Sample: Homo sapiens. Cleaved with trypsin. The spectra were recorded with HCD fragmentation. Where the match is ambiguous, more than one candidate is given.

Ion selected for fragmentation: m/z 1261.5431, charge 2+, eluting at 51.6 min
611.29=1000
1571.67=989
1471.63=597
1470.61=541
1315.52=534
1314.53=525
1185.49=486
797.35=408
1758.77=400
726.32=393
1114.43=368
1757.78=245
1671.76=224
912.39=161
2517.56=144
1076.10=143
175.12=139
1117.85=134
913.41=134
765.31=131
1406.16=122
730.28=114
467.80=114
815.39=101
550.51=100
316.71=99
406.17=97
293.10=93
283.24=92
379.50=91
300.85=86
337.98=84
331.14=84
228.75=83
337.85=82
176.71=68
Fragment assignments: 175.12 (y1); 611.29 (y4); 726.32 (y5); 797.35 (y6); 912.39 (y7); 1114.43 (y9); 1185.49 (y10); 1314.53 (y11); 1470.61 (y13); 1571.67 (y14); 1757.78 (y16); 765.31 (b8); 1315.52 (y11 M+1)
Likeliest peptide: YGSGSGQQSVTGVEASDDAN(deam)SYWR
Posterior probability: 0.90
Modifications: deamidation on N20 | Formula: C105H152N30O43 | Calculated mass: 2521.0630 Da | Explained intensity: 64% | Backbone bonds with an ion: 11 of 23 | Species: Homo sapiens